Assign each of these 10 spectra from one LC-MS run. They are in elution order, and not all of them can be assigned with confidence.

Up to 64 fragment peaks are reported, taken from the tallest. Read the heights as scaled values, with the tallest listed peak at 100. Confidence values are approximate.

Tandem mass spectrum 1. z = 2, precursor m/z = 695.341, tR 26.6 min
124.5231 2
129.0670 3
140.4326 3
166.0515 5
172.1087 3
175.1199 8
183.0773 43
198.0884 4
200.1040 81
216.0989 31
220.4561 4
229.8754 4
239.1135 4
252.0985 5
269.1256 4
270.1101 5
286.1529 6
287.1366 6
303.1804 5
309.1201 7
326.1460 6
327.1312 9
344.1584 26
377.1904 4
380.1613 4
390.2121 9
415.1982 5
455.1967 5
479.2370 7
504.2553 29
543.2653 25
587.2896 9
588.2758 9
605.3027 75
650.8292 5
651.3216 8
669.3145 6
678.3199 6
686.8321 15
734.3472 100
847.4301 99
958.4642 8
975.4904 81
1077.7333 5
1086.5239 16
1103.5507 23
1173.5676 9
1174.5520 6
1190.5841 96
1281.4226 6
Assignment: AQSQQLETNSQR
Est. probability: 99%
Cleavages seen: 10 of 11; Protein match: Replication factor C subunit 3 (RFC3, P40938); Position in protein: 116-127; Precursor neutral mass: 1388.667 Da
Annotation: 172.1087 = a(2) | 175.1199 = y(1) | 183.0773 = b(2)-NH3 | 198.0884 = int. QS-H2O | 200.1040 = b(2) | 216.0989 = int. QS | 269.1256 = b(3)-H2O | 270.1101 = b(3)-NH3 | 286.1529 = y(2)-NH3 | 287.1366 = b(3) | 303.1804 = y(2) | 326.1460 = int. QSQ-H2O | 344.1584 = int. QSQ | 390.2121 = y(3) | 415.1982 = b(4) | 504.2553 = y(4) | 587.2896 = y(5)-H2O | 588.2758 = y(5)-NH3 | 605.3027 = y(5) | 686.8321 = p-NH3^2+ | 734.3472 = y(6) | 847.4301 = y(7) | 958.4642 = y(8)-NH3 | 975.4904 = y(8) | 1086.5239 = y(9)-NH3 | 1103.5507 = y(9) | 1190.5841 = y(10)

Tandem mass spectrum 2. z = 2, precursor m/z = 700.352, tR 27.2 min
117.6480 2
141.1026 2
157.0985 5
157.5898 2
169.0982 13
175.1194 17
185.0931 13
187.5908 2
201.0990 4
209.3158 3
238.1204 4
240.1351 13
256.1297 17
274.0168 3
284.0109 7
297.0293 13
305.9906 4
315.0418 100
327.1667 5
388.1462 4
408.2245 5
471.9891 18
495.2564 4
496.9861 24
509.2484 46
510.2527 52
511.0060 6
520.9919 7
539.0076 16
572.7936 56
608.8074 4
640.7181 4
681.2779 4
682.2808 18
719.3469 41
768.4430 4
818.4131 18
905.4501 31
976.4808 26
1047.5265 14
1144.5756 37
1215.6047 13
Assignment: SPAPAASVGSSQGGAR
Est. probability: 99%
Cleavages seen: 8 of 15; Protein match: Chromosome transmission fidelity protein 18 homolog (CHTF18, Q8WVB6); Position in protein: 64-79; Precursor neutral mass: 1398.689 Da
Annotation: 141.1026 = int. PA-CO | 157.0985 = a(2) | 169.0982 = int. PA | 175.1194 = y(1) | 185.0931 = b(2) | 238.1204 = b(3)-H2O | 240.1351 = int. APA | 256.1297 = b(3) | 327.1667 = int. PAAS | 408.2245 = int. PAPAA | 495.2564 = b(6) | 572.7936 = y(13)^2+ | 719.3469 = y(8) | 818.4131 = y(9) | 905.4501 = y(10) | 976.4808 = y(11) | 1047.5265 = y(12) | 1144.5756 = y(13) | 1215.6047 = y(14)

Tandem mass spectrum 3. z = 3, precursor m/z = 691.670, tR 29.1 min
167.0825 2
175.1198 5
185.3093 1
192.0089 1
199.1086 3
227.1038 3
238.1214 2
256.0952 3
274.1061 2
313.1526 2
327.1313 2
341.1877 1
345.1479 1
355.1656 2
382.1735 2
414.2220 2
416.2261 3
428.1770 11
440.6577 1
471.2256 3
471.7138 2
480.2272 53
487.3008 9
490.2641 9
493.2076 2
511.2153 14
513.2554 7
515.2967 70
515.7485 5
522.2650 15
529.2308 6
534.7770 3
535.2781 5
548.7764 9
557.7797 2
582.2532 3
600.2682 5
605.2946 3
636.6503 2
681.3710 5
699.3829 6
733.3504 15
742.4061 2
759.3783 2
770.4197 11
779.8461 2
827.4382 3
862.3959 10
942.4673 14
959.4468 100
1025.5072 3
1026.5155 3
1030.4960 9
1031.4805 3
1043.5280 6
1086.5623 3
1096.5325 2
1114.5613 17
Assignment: RSTAVPSAGDTAPEQDSVER
Est. probability: 99%
Cleavages seen: 13 of 19; Protein match: Chromosome transmission fidelity protein 18 homolog (CHTF18, Q8WVB6); Position in protein: 923-942; Precursor neutral mass: 2071.988 Da
Annotation: 175.1198 = y(1) | 199.1086 = int. PE-CO | 227.1038 = int. PE | 256.0952 = int. GDT-H2O | 274.1061 = int. GDT | 313.1526 = int. PSAG | 341.1877 = b(7)-H2O^2+ | 355.1656 = int. PEQ | 414.2220 = b(9)^2+ | 416.2261 = b(4) | 428.1770 = int. PSAGD | 471.2256 = y(8)-H2O^2+ | 471.7138 = y(8)-NH3^2+ | 480.2272 = y(8)^2+ | 487.3008 = a(5) | 490.2641 = y(4) | 513.2554 = b(11)-H2O^2+ | 515.2967 = b(5) | 515.7485 = y(9)^2+ | 522.2650 = b(11)^2+ | 529.2308 = int. PSAGDT | 548.7764 = b(12)-H2O^2+ | 557.7797 = b(12)^2+ | 605.2946 = y(5) | 681.3710 = b(7)-H2O | 699.3829 = b(7) | 733.3504 = y(6) | 770.4197 = b(8) | 779.8461 = y(15)^2+ | 827.4382 = b(9) | 862.3959 = y(7) | 942.4673 = b(10) | 959.4468 = y(8) | 1025.5072 = b(11)-H2O | 1026.5155 = b(11)-H2O 13C | 1030.4960 = y(9) | 1043.5280 = b(11) | 1086.5623 = a(12) | 1096.5325 = b(12)-H2O | 1114.5613 = b(12)

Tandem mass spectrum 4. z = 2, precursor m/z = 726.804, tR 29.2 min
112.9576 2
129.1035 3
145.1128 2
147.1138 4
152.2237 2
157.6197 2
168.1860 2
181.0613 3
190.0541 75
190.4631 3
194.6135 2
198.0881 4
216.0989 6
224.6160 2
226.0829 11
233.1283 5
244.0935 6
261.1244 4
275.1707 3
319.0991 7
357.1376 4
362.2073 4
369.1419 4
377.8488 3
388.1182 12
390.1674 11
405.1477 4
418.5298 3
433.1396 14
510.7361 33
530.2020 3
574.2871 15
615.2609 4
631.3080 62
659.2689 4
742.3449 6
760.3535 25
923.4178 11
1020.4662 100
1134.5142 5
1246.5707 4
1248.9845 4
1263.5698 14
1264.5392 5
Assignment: (ac)-M(ox)ENPYEGPDSQK
Est. probability: 99%
Cleavages seen: 10 of 11; Protein match: Sister chromatid cohesion protein DCC1 (DSCC1, Q9BVC3); Position in protein: 143-154; Precursor neutral mass: 1451.593 Da
Annotation: 129.1035 = y(1)-H2O | 147.1138 = y(1) | 190.0541 = b(1) | 198.0881 = int. SQ-H2O | 216.0989 = int. SQ | 226.0829 = int. EN-H2O | 233.1283 = int. PY-CO | 244.0935 = int. EN | 261.1244 = int. PY | 275.1707 = y(2) | 319.0991 = b(2) | 362.2073 = y(3) | 369.1419 = b(3)-CH4SO | 390.1674 = int. PYE | 405.1477 = a(3) | 433.1396 = b(3) | 510.7361 = y(9)^2+ | 530.2020 = b(4) | 574.2871 = y(5) | 631.3080 = y(6) | 659.2689 = int. PYEGPD | 742.3449 = y(7)-H2O | 760.3535 = y(7) | 923.4178 = y(8) | 1020.4662 = y(9) | 1134.5142 = y(10) | 1263.5698 = y(11)

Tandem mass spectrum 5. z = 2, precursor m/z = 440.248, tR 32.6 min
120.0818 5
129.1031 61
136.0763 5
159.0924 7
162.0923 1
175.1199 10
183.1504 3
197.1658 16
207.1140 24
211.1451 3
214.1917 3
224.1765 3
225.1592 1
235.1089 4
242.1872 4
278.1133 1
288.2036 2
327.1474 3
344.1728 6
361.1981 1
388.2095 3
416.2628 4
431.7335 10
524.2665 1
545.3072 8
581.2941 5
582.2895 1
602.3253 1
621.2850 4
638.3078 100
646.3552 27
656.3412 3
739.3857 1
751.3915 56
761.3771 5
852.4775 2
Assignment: KIGGYWR
Est. probability: 99%
Cleavages seen: 5 of 6; Protein match: Sister chromatid cohesion protein DCC1 (DSCC1, Q9BVC3); Position in protein: 190-196; Precursor neutral mass: 878.481 Da
Annotation: 136.0763 = immonium Y | 159.0924 = immonium W | 175.1199 = y(1) | 214.1917 = a(2) | 224.1765 = b(2)-H2O | 225.1592 = b(2)-NH3 | 242.1872 = b(2) | 278.1133 = int. GGY | 344.1728 = y(2)-NH3 | 361.1981 = y(2) | 431.7335 = p-NH3^2+ | 524.2665 = y(3) | 621.2850 = y(5)-NH3 | 638.3078 = y(5) | 751.3915 = y(6)

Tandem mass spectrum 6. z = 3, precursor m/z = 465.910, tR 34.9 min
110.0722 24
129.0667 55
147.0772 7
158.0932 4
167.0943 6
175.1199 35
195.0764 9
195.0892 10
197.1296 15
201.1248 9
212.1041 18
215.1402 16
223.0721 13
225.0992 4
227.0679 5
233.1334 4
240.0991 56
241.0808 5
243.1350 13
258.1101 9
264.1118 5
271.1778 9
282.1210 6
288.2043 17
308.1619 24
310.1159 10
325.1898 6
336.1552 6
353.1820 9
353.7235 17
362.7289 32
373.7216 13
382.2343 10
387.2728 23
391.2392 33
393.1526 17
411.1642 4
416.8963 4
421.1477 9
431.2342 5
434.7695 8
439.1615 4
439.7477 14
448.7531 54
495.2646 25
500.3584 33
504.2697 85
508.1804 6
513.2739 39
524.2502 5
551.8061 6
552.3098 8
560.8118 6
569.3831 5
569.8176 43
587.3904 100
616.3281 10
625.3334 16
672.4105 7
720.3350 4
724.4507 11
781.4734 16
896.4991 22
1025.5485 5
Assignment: Q(deam)QLEDGHSLVIR
Est. probability: 50%
Next best: QQ(deam)LEDGHSLVIR (40%)
Protein match: Sister chromatid cohesion protein DCC1 (DSCC1, Q9BVC3); Position in protein: 54-65; Precursor neutral mass: 1394.708 Da
Annotation (best match): 110.0722 = immonium H | 158.0932 = y(1)-NH3 | 167.0943 = int. GH-CO | 175.1199 = y(1) | 195.0892 = int. GH | 201.1248 = int. SL | 215.1402 = int. LE-CO | 225.0992 = int. HS | 240.0991 = b(2)-H2O | 241.0808 = b(2)-NH3 | 243.1350 = int. LE | 258.1101 = b(2) | 264.1118 = int. GHS-H2O | 271.1778 = y(2)-NH3 | 282.1210 = int. GHS | 288.2043 = y(2) | 310.1159 = int. DGH | 353.1820 = b(3)-H2O | 353.7235 = y(6)-H2O^2+ | 362.7289 = y(6)^2+ | 382.2343 = y(7)-H2O^2+ | 387.2728 = y(3) | 391.2392 = y(7)^2+ | 439.1615 = int. EDGH | 439.7477 = y(8)-H2O^2+ | 448.7531 = y(8)^2+ | 500.3584 = y(4) | 504.2697 = y(9)-H2O^2+ | 513.2739 = y(9)^2+ | 560.8118 = y(10)-H2O^2+ | 569.3831 = y(5)-H2O | 569.8176 = y(10)^2+ | 587.3904 = y(5) | 625.3334 = y(11)-NH3^2+ | 724.4507 = y(6) | 781.4734 = y(7) | 896.4991 = y(8) | 1025.5485 = y(9)

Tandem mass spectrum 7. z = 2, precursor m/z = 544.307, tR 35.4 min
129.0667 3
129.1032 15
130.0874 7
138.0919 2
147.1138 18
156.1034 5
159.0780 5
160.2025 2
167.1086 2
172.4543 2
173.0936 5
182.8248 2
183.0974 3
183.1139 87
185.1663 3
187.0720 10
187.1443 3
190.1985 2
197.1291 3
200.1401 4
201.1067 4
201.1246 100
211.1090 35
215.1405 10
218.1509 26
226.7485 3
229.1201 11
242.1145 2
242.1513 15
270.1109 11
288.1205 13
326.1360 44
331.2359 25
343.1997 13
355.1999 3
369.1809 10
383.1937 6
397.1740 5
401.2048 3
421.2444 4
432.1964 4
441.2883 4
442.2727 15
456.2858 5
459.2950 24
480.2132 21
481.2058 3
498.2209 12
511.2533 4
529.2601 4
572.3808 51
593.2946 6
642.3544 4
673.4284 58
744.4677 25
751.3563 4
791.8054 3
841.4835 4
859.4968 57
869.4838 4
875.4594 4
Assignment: EVDATLQIAK
Est. probability: 99%
Cleavages seen: 8 of 9; Protein match: Sister chromatid cohesion protein DCC1 (DSCC1, Q9BVC3); Position in protein: 7-16; Precursor neutral mass: 1086.599 Da
Annotation: 129.1032 = y(1)-H2O | 130.0874 = y(1)-NH3 | 147.1138 = y(1) | 159.0780 = int. DA-CO | 173.0936 = int. AT | 187.0720 = int. DA | 187.1443 = int. TL-CO | 197.1291 = int. TL-H2O | 200.1401 = y(2)-H2O | 201.1246 = a(2) | 211.1090 = b(2)-H2O | 215.1405 = int. TL | 218.1509 = y(2) | 229.1201 = b(2) | 242.1513 = int. LQ | 270.1109 = int. DAT-H2O | 288.1205 = int. DAT | 326.1360 = b(3)-H2O | 331.2359 = y(3) | 343.1997 = int. TLQ | 397.1740 = b(4)-H2O | 401.2048 = int. DATL | 421.2444 = y(8)-H2O^2+ | 441.2883 = y(4)-H2O | 442.2727 = y(4)-NH3 | 456.2858 = int. TLQI | 459.2950 = y(4) | 498.2209 = b(5)-H2O | 572.3808 = y(5) | 673.4284 = y(6) | 744.4677 = y(7) | 841.4835 = y(8)-H2O | 859.4968 = y(8)

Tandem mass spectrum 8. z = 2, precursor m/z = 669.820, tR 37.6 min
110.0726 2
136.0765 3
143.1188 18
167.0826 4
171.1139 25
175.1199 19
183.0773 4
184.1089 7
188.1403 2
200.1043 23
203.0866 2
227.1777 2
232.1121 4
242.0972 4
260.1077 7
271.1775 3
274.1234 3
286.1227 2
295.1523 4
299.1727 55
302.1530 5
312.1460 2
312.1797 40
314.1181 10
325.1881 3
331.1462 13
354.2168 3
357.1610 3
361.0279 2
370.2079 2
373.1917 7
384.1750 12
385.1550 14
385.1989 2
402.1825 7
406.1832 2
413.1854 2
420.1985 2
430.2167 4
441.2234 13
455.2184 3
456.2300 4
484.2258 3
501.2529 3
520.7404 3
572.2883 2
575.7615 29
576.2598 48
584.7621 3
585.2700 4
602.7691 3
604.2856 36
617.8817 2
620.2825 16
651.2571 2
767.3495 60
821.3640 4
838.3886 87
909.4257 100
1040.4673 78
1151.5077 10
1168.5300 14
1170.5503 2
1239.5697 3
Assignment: VAQMAAYYEHR
Est. probability: 99%
Cleavages seen: 10 of 10; Protein match: Replication factor C subunit 3 (RFC3, P40938); Position in protein: 311-321; Precursor neutral mass: 1337.625 Da
Annotation: 110.0726 = immonium H | 136.0765 = immonium Y | 143.1188 = a(2) | 171.1139 = b(2) | 175.1199 = y(1) | 200.1043 = int. AQ | 203.0866 = int. MA | 232.1121 = int. QM-CO | 260.1077 = int. QM | 271.1775 = a(3) | 274.1234 = int. MAA | 295.1523 = y(2)-NH3 | 299.1727 = b(3) | 312.1797 = y(2) | 331.1462 = int. AQM | 384.1750 = y(5)^2+ | 402.1825 = int. AQMA | 413.1854 = b(4)-NH3 | 430.2167 = b(4) | 441.2234 = y(3) | 455.2184 = y(7)^2+ | 484.2258 = b(5)-NH3 | 501.2529 = b(5) | 520.7404 = y(8)^2+ | 572.2883 = b(6) | 575.7615 = y(9)-H2O^2+ | 576.2598 = y(9)-NH3^2+ | 584.7621 = y(9)^2+ | 604.2856 = y(4) | 620.2825 = y(10)^2+ | 767.3495 = y(5) | 821.3640 = y(6)-NH3 | 838.3886 = y(6) | 909.4257 = y(7) | 1040.4673 = y(8) | 1151.5077 = y(9)-NH3 | 1168.5300 = y(9) | 1239.5697 = y(10)

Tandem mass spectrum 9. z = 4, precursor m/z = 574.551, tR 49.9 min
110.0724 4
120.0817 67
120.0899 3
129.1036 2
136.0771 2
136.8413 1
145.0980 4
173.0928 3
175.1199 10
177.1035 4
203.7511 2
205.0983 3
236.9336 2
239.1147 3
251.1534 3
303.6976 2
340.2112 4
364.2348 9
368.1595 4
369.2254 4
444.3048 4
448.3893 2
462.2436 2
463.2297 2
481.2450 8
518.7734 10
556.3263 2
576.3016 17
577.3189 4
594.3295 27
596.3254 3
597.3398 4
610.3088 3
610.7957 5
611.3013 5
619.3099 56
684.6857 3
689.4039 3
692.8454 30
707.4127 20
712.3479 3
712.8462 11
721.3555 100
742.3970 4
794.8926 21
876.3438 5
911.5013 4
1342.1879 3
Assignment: IIHTEIFGFSNNYWELRR
Est. probability: 99%
Cleavages seen: 9 of 17; Protein match: Sister chromatid cohesion protein DCC1 (DSCC1, Q9BVC3); Position in protein: 113-130; Precursor neutral mass: 2294.175 Da
Annotation: 110.0724 = immonium H | 120.0817 = immonium F | 136.0771 = immonium Y | 175.1199 = y(1) | 177.1035 = int. FG-CO | 205.0983 = int. FG | 239.1147 = int. HT | 251.1534 = int. IH | 364.2348 = b(3) | 368.1595 = int. HTE | 444.3048 = y(3) | 481.2450 = y(11)^3+ | 518.7734 = y(7)^2+ | 556.3263 = y(4)-NH3 | 594.3295 = b(5) | 610.3088 = y(9)-H2O^2+ | 610.7957 = y(9)-NH3^2+ | 611.3013 = y(9)-NH3^2+ 13C | 619.3099 = y(9)^2+ | 689.4039 = b(6)-H2O | 692.8454 = y(10)^2+ | 707.4127 = b(6) | 712.3479 = y(11)-H2O^2+ | 712.8462 = y(11)-NH3^2+ | 721.3555 = y(11)^2+ | 742.3970 = y(5)-NH3 | 794.8926 = y(12)^2+ | 911.5013 = b(8)

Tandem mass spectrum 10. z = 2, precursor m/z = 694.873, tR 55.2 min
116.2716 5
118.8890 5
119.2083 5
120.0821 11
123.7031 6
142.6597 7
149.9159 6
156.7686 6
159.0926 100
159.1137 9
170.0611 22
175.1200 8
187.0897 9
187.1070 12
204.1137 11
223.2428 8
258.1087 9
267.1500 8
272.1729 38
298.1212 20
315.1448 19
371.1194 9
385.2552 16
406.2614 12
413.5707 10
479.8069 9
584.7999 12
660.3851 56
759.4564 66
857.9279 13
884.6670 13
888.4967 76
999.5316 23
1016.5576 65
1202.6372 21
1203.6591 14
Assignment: SVWQEVFQLPR
Est. probability: 99%
Cleavages seen: 8 of 10; Protein match: Chromosome transmission fidelity protein 18 homolog (CHTF18, Q8WVB6); Position in protein: 588-598; Precursor neutral mass: 1387.731 Da
Annotation: 120.0821 = immonium F | 159.0926 = immonium W | 159.1137 = a(2) | 175.1200 = y(1) | 187.1070 = b(2) | 258.1087 = int. QE | 272.1729 = y(2) | 315.1448 = int. WQ | 385.2552 = y(3) | 660.3851 = y(5) | 759.4564 = y(6) | 888.4967 = y(7) | 999.5316 = y(8)-NH3 | 1016.5576 = y(8) | 1202.6372 = y(9)

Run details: The sample analysed here came from Homo sapiens. How were the ions fragmented? By HCD.